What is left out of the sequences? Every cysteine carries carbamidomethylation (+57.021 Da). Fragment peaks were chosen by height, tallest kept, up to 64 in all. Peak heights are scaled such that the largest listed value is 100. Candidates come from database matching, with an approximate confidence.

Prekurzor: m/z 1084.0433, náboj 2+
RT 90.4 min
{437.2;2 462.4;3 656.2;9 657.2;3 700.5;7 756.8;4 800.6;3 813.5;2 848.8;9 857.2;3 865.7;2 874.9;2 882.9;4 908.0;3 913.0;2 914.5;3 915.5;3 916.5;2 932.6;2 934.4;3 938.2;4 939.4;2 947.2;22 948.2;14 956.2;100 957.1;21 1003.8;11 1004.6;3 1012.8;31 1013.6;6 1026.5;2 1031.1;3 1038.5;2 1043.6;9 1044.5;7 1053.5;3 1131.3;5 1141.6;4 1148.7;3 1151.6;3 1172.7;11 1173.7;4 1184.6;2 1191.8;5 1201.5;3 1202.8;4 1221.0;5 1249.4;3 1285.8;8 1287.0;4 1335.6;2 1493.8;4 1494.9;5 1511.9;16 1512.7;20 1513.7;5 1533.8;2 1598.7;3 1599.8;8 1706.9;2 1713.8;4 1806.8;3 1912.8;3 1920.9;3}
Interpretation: unknown
Observed mass: 2166.072 Da

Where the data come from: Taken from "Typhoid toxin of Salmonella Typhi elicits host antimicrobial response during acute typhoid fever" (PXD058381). Species of origin: Homo sapiens. The proteins underwent trypsin digestion. Spectra were recorded on LTQ Orbitrap Elite using CID fragmentation. MS2 resolution: low (0.5 m/z tolerance).